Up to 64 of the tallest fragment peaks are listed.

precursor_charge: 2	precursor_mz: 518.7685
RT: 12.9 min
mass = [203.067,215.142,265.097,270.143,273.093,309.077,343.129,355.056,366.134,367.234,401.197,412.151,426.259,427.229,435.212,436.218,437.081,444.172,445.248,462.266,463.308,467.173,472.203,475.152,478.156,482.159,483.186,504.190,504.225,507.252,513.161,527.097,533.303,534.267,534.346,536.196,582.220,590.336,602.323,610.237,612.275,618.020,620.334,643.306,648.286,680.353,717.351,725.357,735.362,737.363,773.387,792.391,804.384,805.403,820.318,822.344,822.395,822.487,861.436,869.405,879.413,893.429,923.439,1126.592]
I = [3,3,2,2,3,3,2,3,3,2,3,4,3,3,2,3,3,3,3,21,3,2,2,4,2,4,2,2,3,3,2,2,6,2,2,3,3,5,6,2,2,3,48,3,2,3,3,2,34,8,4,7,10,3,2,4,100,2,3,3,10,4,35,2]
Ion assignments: {"internal SD": 203.07, "b_2": 215.14, "y_4": 462.27, "b_5": 504.23, "y_5": 533.30, "y_6-H2O": 602.32, "y_6": 620.33, "y_7-H2O": 717.35, "y_7": 735.36, "y_8-H2O": 804.38, "y_8": 822.40, "y_9": 923.44}
Peptide candidates:
1. LTSDSASSIR - 99%
Modifications: none
Formula: C41H73N13O18
Calculated monoisotopic mass: 1035.5197 Da
Neutral mass: 1035.522 Da

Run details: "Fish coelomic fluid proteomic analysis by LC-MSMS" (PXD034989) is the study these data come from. Proteins were digested with trypsin. Run on timsTOF Pro.